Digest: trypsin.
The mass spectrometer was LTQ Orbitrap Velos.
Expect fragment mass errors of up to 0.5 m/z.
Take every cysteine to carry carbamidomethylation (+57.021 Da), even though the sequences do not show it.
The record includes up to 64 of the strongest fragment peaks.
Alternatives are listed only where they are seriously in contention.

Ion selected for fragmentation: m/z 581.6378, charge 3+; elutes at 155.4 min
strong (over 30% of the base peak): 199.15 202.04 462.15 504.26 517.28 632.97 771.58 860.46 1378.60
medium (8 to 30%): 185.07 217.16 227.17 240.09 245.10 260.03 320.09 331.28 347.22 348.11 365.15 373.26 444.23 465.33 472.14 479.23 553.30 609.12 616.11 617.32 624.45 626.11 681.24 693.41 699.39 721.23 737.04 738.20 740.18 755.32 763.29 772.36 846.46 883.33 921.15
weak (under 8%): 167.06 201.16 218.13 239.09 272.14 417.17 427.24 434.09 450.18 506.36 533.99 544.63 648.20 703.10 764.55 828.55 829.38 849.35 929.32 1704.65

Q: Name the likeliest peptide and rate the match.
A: SNYNFEKPFVWLAK
Confidence: 99%

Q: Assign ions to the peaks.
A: 185.07: b2-NH3; 201.16: y2-NH3; 202.04: b2; 240.09: b4²⁺; 331.28: y3; 347.22: b3-H2O; 348.11: b3-NH3; 365.15: b3; 373.26: y9³⁺ or y6-H2O²⁺; 462.15: b4-NH3; 479.23: b4; 517.28: y4; 609.12: b5-NH3; 616.11: y5; 626.11: b5; 632.97: y10²⁺; 738.20: b6-NH3; 755.32: b6; 763.29: y6 or b12²⁺; 771.58: y12²⁺; 828.55: y13²⁺; 860.46: y7; 883.33: b7; 1378.60: y11

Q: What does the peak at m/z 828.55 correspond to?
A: Ion: y13²⁺. m/z: 828.55. Corresponds to the last 13 residues (NYNFEKPFVWLAK), charge 2+.